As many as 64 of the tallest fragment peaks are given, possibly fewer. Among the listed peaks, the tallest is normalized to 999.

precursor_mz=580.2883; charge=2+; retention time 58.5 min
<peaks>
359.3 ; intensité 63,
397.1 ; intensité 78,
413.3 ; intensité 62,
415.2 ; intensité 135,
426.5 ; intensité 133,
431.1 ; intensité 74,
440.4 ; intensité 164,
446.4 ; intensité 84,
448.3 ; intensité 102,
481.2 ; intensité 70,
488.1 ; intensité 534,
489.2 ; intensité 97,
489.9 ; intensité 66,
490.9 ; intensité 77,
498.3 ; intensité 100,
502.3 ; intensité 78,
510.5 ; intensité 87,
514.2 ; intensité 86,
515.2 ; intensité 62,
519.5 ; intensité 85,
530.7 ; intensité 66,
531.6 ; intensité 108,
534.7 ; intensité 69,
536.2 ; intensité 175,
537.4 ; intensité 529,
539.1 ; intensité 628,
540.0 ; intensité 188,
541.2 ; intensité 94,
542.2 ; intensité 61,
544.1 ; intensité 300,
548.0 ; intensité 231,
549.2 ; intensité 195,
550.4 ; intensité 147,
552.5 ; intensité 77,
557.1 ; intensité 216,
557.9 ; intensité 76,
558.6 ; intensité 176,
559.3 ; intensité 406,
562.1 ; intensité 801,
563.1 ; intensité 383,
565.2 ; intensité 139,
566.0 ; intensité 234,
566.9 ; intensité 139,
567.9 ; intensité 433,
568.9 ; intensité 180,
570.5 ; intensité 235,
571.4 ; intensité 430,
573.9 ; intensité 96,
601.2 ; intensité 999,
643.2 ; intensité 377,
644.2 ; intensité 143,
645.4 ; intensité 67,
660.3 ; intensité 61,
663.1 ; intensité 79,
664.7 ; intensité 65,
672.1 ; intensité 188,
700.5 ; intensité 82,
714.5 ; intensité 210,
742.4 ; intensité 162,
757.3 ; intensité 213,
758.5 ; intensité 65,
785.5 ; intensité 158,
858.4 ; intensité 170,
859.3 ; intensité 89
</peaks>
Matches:
1. MDQAIIFC[Carbamidomethyl]R[Label:13C(6)]: confident
Modified residues: carbamidomethylation on C8 and a heavy SILAC label on R9
Calculated monoisotopic mass: 1158.5621 Da
Bond coverage: 4 of 8
Protein match: ATP-dependent RNA helicase DDX1 (Ddx1, Q91VR5)
Species: Mus musculus
Interpreted peaks: 488.1 y3, 489.2 y3 13C, 559.3 b5, 571.4 precursor-H2O(2+), 601.2 y4, 672.1 b6, 714.5 y5, 785.5 y6

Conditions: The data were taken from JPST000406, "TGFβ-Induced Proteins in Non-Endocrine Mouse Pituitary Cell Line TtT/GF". Sampled organism(s): Mus musculus. Recorded for this sample: strain: TtT/GF; material: cultured cells; silac mix: vehicle (light) and TGFβ (heavy); fraction: fraction 6. Digestion was done with trypsin. Source instrument: LTQ Orbitrap. Low-resolution MS/MS; allow 0.5 m/z on fragment masses.